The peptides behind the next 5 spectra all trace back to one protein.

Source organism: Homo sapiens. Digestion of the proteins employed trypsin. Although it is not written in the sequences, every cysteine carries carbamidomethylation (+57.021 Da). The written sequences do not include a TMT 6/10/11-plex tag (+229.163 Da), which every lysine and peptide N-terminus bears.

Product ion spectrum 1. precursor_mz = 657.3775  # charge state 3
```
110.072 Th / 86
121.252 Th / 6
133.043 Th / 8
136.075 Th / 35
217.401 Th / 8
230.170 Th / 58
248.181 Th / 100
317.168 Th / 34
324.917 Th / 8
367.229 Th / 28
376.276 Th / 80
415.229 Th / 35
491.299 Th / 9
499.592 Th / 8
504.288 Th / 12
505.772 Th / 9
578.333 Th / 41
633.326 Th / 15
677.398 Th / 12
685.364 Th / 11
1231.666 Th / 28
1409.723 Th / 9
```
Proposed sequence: HHEITYVALVSDK - 0.99
Marked peaks:
```
110.072 Th / 86 imm. H
121.252 Th / 6 ?
133.043 Th / 8 ?
136.075 Th / 35 imm. Y
217.401 Th / 8 ?
230.170 Th / 58 intact tag
248.181 Th / 100 ?
317.168 Th / 34 b_3++
324.917 Th / 8 ?
367.229 Th / 28 b_1
376.276 Th / 80 y_1
415.229 Th / 35 b_5-H2O++
491.299 Th / 9 y_2
499.592 Th / 8 ?
504.288 Th / 12 b_2
505.772 Th / 9 b_6++
578.333 Th / 41 y_3
633.326 Th / 15 b_3
677.398 Th / 12 y_4
685.364 Th / 11 ?
1231.666 Th / 28 ?
1409.723 Th / 9 ?
```

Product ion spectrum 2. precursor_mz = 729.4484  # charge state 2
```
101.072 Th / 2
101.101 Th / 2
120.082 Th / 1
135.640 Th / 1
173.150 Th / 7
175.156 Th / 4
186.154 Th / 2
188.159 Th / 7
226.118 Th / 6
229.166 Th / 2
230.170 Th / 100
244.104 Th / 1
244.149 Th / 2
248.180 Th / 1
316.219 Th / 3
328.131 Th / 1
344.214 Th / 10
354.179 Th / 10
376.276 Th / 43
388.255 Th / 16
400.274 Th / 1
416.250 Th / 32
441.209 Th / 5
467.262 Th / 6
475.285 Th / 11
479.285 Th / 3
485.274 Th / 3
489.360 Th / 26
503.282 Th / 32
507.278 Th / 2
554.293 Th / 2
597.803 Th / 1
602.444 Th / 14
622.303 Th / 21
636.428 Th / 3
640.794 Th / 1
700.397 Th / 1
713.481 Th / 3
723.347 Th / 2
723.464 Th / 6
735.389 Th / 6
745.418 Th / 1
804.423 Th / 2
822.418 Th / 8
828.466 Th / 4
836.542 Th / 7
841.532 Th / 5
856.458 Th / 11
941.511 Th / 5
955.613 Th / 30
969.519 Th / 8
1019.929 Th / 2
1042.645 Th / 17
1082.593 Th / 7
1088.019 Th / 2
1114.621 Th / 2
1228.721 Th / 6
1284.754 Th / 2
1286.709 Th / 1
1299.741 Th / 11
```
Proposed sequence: WSPQQLLK - 0.95
Marked peaks:
```
101.072 Th / 2 imm. Q
101.101 Th / 2 ?
120.082 Th / 1 ?
135.640 Th / 1 ?
173.150 Th / 7 ?
175.156 Th / 4 ?
186.154 Th / 2 ?
188.159 Th / 7 ?
226.118 Th / 6 int(PQ)
229.166 Th / 2 ?
230.170 Th / 100 intact tag
244.104 Th / 1 ?
244.149 Th / 2 ?
248.180 Th / 1 ?
316.219 Th / 3 ?
328.131 Th / 1 ?
344.214 Th / 10 ?
354.179 Th / 10 int(PQQ)
376.276 Th / 43 y_1
388.255 Th / 16 a_1
400.274 Th / 1 ?
416.250 Th / 32 b_1
441.209 Th / 5 int(SPQQ)
467.262 Th / 6 int(PQQL)
475.285 Th / 11 a_2
479.285 Th / 3 ?
485.274 Th / 3 b_2-H2O
489.360 Th / 26 y_2
503.282 Th / 32 b_2
507.278 Th / 2 ?
554.293 Th / 2 ?
597.803 Th / 1 ?
602.444 Th / 14 y_3
622.303 Th / 21 ?
636.428 Th / 3 ?
640.794 Th / 1 ?
700.397 Th / 1 ?
713.481 Th / 3 y_4-NH3
723.347 Th / 2 ?
723.464 Th / 6 ?
735.389 Th / 6 ?
745.418 Th / 1 ?
804.423 Th / 2 ?
822.418 Th / 8 ?
828.466 Th / 4 ?
836.542 Th / 7 ?
841.532 Th / 5 y_5-NH3
856.458 Th / 11 b_5
941.511 Th / 5 ?
955.613 Th / 30 y_6
969.519 Th / 8 ?
1019.929 Th / 2 ?
1042.645 Th / 17 y_7
1082.593 Th / 7 ?
1088.019 Th / 2 ?
1114.621 Th / 2 ?
1228.721 Th / 6 ?
1284.754 Th / 2 ?
1286.709 Th / 1 ?
1299.741 Th / 11 ?
```

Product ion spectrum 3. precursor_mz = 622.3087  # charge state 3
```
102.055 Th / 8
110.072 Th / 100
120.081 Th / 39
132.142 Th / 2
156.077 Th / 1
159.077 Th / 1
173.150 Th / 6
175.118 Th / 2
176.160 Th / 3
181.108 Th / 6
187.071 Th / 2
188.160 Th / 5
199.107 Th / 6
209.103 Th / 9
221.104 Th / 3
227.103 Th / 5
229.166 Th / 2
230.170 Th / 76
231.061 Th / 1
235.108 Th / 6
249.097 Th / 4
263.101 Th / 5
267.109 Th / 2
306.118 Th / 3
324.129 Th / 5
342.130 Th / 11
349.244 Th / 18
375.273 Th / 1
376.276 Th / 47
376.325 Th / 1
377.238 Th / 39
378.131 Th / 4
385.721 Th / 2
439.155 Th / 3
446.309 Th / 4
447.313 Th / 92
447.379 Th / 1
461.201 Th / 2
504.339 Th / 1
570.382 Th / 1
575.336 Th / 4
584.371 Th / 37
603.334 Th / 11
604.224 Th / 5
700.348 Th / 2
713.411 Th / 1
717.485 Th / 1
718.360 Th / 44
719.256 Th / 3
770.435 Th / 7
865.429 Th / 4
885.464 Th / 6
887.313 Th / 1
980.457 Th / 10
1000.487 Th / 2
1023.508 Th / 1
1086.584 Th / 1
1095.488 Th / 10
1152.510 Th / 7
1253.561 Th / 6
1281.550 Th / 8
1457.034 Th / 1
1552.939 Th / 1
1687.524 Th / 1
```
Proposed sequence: FPEDFDDGEHAK - 0.99
Marked peaks:
```
102.055 Th / 8 imm. E
110.072 Th / 100 imm. H
120.081 Th / 39 imm. F
132.142 Th / 2 ?
156.077 Th / 1 ?
159.077 Th / 1 int(GE-CO)
173.150 Th / 6 ?
175.118 Th / 2 ?
176.160 Th / 3 ?
181.108 Th / 6 int(HA-CO)
187.071 Th / 2 int(GE)
188.160 Th / 5 ?
199.107 Th / 6 int(PE-CO)
209.103 Th / 9 int(HA)
221.104 Th / 3 ?
227.103 Th / 5 int(PE)
229.166 Th / 2 ?
230.170 Th / 76 intact tag
231.061 Th / 1 int(DD)
235.108 Th / 6 int(DF-CO)
249.097 Th / 4 int(EH-H2O)
263.101 Th / 5 int(DF)
267.109 Th / 2 int(EH)
306.118 Th / 3 int(GEH-H2O)
324.129 Th / 5 int(GEH)
342.130 Th / 11 int(PED)
349.244 Th / 18 a_1
375.273 Th / 1 ?
376.276 Th / 47 y_1
376.325 Th / 1 ?
377.238 Th / 39 b_1
378.131 Th / 4 int(DFD)
385.721 Th / 2 y_5++
439.155 Th / 3 int(DGEH)
446.309 Th / 4 ?
447.313 Th / 92 y_2
447.379 Th / 1 ?
461.201 Th / 2 ?
504.339 Th / 1 ?
570.382 Th / 1 ?
575.336 Th / 4 a_3
584.371 Th / 37 y_3
603.334 Th / 11 b_3
604.224 Th / 5 int(PEDFD)
700.348 Th / 2 b_4-H2O
713.411 Th / 1 y_4
717.485 Th / 1 ?
718.360 Th / 44 b_4
719.256 Th / 3 int(PEDFDD)
770.435 Th / 7 y_5
865.429 Th / 4 b_5
885.464 Th / 6 y_6
887.313 Th / 1 ?
980.457 Th / 10 b_6
1000.487 Th / 2 y_7
1023.508 Th / 1 ?
1086.584 Th / 1 ?
1095.488 Th / 10 b_7
1152.510 Th / 7 b_8
1253.561 Th / 6 ?
1281.550 Th / 8 b_9
1457.034 Th / 1 ?
1552.939 Th / 1 ?
1687.524 Th / 1 ?
```

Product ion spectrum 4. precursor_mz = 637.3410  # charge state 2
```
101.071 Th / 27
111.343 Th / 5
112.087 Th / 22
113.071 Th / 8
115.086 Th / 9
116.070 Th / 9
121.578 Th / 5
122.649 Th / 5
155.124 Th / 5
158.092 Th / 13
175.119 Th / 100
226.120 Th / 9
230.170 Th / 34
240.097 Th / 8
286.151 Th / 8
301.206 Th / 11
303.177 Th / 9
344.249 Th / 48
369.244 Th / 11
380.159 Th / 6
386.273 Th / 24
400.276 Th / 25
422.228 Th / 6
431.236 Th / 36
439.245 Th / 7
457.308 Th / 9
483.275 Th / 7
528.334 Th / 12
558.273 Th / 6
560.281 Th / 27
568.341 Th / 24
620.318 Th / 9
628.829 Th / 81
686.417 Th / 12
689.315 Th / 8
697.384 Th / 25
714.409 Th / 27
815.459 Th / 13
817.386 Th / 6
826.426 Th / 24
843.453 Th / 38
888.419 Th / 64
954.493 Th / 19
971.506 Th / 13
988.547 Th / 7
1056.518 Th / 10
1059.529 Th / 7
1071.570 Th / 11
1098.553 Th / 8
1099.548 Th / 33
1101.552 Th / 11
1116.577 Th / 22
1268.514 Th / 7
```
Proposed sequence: RAQEEQQR - 0.99
Marked peaks:
```
101.071 Th / 27 imm. Q
111.343 Th / 5 ?
112.087 Th / 22 imm. R-NH3
113.071 Th / 8 ?
115.086 Th / 9 ?
116.070 Th / 9 ?
121.578 Th / 5 ?
122.649 Th / 5 ?
155.124 Th / 5 ?
158.092 Th / 13 y_1-NH3
175.119 Th / 100 y_1
226.120 Th / 9 ?
230.170 Th / 34 intact tag
240.097 Th / 8 ?
286.151 Th / 8 y_2-NH3
301.206 Th / 11 ?
303.177 Th / 9 y_2
344.249 Th / 48 ?
369.244 Th / 11 ?
380.159 Th / 6 ?
386.273 Th / 24 b_1
400.276 Th / 25 ?
422.228 Th / 6 b_5++
431.236 Th / 36 y_3
439.245 Th / 7 ?
457.308 Th / 9 b_2
483.275 Th / 7 ?
528.334 Th / 12 ?
558.273 Th / 6 ?
560.281 Th / 27 y_4
568.341 Th / 24 b_3-NH3
620.318 Th / 9 ?
628.829 Th / 81 precursor-NH3++
686.417 Th / 12 a_4
689.315 Th / 8 y_5
697.384 Th / 25 b_4-NH3
714.409 Th / 27 b_4
815.459 Th / 13 a_5
817.386 Th / 6 y_6
826.426 Th / 24 b_5-NH3
843.453 Th / 38 b_5
888.419 Th / 64 y_7
954.493 Th / 19 b_6-NH3
971.506 Th / 13 b_6
988.547 Th / 7 ?
1056.518 Th / 10 ?
1059.529 Th / 7 ?
1071.570 Th / 11 a_7
1098.553 Th / 8 ?
1099.548 Th / 33 b_7
1101.552 Th / 11 ?
1116.577 Th / 22 ?
1268.514 Th / 7 ?
```

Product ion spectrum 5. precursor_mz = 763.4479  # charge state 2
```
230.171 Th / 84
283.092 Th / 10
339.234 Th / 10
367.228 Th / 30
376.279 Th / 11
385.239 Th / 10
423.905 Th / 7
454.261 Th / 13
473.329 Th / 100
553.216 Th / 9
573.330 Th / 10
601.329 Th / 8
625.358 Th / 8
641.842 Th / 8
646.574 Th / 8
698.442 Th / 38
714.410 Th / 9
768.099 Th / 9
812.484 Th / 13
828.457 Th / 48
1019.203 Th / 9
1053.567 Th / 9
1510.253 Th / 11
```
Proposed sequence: HSFINPQPK - 0.99
Marked peaks:
```
230.171 Th / 84 intact tag
283.092 Th / 10 ?
339.234 Th / 10 a_1
367.228 Th / 30 b_1
376.279 Th / 11 y_1
385.239 Th / 10 ?
423.905 Th / 7 ?
454.261 Th / 13 b_2
473.329 Th / 100 y_2
553.216 Th / 9 ?
573.330 Th / 10 a_3
601.329 Th / 8 b_3
625.358 Th / 8 ?
641.842 Th / 8 ?
646.574 Th / 8 ?
698.442 Th / 38 y_4
714.410 Th / 9 b_4
768.099 Th / 9 ?
812.484 Th / 13 y_5
828.457 Th / 48 b_5
1019.203 Th / 9 ?
1053.567 Th / 9 b_7
1510.253 Th / 11 ?
```

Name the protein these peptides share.
eIF-2-alpha kinase GCN2 (EIF2AK4, Q9P2K8).